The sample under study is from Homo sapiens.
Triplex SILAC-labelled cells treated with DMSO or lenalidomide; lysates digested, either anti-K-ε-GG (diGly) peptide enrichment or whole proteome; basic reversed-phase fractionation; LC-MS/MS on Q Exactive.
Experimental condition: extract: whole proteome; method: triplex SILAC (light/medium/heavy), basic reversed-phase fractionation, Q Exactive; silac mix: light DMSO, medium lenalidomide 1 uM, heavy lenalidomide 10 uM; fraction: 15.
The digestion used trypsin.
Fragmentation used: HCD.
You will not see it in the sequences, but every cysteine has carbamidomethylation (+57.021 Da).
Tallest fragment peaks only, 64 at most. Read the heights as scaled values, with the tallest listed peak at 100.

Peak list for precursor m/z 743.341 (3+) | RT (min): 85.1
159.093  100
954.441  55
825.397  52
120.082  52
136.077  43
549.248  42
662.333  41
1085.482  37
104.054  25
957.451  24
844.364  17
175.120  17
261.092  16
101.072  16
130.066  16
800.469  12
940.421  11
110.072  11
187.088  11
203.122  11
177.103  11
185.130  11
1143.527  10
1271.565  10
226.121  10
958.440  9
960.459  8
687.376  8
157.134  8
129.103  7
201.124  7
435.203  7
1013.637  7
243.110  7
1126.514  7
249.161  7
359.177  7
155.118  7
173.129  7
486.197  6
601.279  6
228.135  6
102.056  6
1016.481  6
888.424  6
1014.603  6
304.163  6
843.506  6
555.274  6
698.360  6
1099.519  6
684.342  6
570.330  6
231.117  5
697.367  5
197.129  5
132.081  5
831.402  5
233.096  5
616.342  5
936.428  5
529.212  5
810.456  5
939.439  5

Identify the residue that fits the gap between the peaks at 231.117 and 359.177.
With a residue mass of 128.059, glutamine (Q) matches the gap of 128.060.

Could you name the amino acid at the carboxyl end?
Arginine [R].

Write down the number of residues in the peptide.
A total of 17 residues.

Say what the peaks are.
{"175.120": "y1 +R", "304.163": "y2 +E", "435.203": "y3 +M", "549.248": "y4 +N", "662.333": "y5 +L", "825.397": "y6 +Y", "954.441": "y7 +E", "1085.482": "y8 +M", "1271.565": "y9 +W", "231.117": "b2 +VM", "359.177": "b3 +Q", "601.279": "b5 +NQ", "844.364": "b7 +QD", "957.451": "b8 +L", "1143.527": "b9 +W", "936.428": "y7-H2O", "939.439": "b8-H2O", "940.421": "b8-NH3", "1126.514": "b9-NH3", "203.122": "a2", "228.135": "int LN", "233.096": "int ME-CO", "243.110": "int QN", "261.092": "int ME", "486.197": "int NQQD", "101.072": "imm(Q)", "102.056": "imm(E)", "104.054": "imm(M)", "136.077": "imm(Y)", "159.093": "imm(W)"}

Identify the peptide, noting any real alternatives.
VMQNQQDLWMEYLNMER (confidence 99%)

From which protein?
Ectopic P granules protein 5 homolog (EPG5, Q9HCE0), residues 1438 to 1454.

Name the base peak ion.
m/z 159.093 is identified as imm(W), representing the immonium ion of tryptophan.